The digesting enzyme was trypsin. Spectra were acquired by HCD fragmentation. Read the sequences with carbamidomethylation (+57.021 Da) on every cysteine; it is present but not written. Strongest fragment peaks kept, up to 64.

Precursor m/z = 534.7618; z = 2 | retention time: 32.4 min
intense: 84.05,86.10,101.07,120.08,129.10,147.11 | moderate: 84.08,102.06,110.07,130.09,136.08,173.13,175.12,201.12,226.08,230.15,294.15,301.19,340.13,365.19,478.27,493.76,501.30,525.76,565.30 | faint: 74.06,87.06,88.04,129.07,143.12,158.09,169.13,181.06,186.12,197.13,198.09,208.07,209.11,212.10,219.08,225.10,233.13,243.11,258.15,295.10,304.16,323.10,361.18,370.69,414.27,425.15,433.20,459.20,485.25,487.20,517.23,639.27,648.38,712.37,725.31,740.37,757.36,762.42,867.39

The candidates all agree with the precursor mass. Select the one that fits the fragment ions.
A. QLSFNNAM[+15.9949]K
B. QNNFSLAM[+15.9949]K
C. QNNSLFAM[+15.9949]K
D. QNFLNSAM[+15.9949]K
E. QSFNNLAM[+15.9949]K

Best fit: B

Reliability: 0.99
What each peak is:
| m/z | ion |
|---|---|
| 84.05 | immonium Q-NH3 |
| 84.08 | immonium K-NH3 |
| 86.10 | immonium L/I |
| 87.06 | immonium N |
| 101.07 | a1 |
| 120.08 | immonium F |
| 129.10 | y1-H2O |
| 130.09 | y1-NH3 |
| 147.11 | y1 |
| 173.13 | int SL-CO |
| 201.12 | int SL |
| 219.08 | int AM[+15.9949] |
| 225.10 | b2-H2O |
| 226.08 | b2-NH3 |
| 230.15 | y2-CH4SO |
| 243.11 | b2 |
| 294.15 | y2 |
| 301.19 | y3-CH4SO |
| 340.13 | b3-NH3 |
| 365.19 | y3 |
| 414.27 | y4-CH4SO |
| 478.27 | y4 |
| 487.20 | b4-NH3 |
| 501.30 | y5-CH4SO |
| 525.76 | parent-H2O^2+ |
| 565.30 | y5 |
| 648.38 | y6-CH4SO |
| 712.37 | y6 |
| 757.36 | b7-H2O |
| 762.42 | y7-CH4SO |